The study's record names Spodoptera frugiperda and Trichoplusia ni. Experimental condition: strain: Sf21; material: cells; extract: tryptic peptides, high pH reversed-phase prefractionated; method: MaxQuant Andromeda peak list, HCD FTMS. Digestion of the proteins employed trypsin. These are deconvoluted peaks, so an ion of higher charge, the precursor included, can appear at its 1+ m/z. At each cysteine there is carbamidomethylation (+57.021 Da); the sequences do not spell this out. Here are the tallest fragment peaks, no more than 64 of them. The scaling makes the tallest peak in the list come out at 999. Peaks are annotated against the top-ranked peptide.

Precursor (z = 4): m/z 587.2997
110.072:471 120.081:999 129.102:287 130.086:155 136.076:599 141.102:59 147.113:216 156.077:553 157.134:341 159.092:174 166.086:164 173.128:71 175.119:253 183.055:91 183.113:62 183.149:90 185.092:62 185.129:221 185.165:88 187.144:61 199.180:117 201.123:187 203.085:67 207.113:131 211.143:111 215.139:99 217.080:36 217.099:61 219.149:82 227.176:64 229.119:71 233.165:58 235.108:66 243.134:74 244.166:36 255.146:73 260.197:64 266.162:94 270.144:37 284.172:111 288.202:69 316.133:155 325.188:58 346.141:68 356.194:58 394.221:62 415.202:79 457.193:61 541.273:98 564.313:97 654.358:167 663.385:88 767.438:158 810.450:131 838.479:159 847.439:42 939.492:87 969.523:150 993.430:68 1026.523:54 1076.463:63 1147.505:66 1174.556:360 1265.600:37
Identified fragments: 147.113 is y1+, 284.172 is y2+, 541.273 is y4+, 654.358 is y5+, 767.438 is y6+, 838.479 is y7+, 969.523 is y8+, 185.129 is b2+, 129.102 is y1-H2O+, 130.086 is y1-NH3+, 266.162 is y2-H2O+, 394.221 is y3-H2O+, 157.134 is a2+, 110.072 is imm(H)
What it could be:
* LAGDSPVHGDLDTVMALIEQHK (fairly confident)
Mods: none | Calculated mass: 2345.1685 Da | Share of listed intensity explained: 30% | Bond coverage: 8 of 21 | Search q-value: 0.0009 | Measured neutral mass: 2345.170 Da | Specificity: one end was not made by the enzyme